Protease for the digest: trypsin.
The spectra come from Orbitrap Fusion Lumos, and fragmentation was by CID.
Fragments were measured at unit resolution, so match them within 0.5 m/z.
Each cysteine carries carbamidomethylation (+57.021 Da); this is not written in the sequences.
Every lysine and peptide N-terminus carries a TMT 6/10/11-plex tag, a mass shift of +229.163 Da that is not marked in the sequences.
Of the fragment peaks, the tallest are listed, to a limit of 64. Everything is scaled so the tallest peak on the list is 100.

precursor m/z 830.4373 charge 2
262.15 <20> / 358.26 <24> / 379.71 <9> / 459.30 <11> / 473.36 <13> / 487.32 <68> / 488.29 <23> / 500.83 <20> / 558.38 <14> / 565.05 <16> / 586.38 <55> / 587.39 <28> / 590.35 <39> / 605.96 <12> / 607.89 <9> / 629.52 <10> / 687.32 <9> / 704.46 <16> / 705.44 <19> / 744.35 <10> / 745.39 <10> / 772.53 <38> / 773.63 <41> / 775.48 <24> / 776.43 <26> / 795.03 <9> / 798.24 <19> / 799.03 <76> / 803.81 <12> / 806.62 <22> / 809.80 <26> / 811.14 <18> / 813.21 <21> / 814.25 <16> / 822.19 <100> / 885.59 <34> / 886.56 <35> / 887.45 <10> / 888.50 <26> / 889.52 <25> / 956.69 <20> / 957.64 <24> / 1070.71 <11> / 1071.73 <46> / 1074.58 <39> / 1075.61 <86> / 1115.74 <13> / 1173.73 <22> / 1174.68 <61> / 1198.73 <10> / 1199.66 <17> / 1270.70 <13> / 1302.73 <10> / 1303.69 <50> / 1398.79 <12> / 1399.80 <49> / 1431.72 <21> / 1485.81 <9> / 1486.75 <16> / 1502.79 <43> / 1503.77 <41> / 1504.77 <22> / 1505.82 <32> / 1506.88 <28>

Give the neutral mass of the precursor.
Subtract 1.00728 from the m/z and multiply the result by 2: 1658.860 Da.

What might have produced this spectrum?
* QEVWLANGAAESR: near certain, 99%

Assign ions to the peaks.
262.15 is y2, 358.26 is b1, 459.30 is a2, 487.32 is b2, 488.29 is b2 13C, 558.38 is a3, 586.38 is b3, 590.35 is y6, 687.32 is y7-NH3, 704.46 is y7, 772.53 is b4, 775.48 is y8, 885.59 is b5, 888.50 is y9, 956.69 is b6, 1070.71 is b7, 1074.58 is y10, 1173.73 is y11, 1198.73 is b9, 1302.73 is y12, 1398.79 is b11, 1485.81 is b12

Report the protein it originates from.
Ribonuclease T2 (RNASET2, O00584), residues 224 to 236.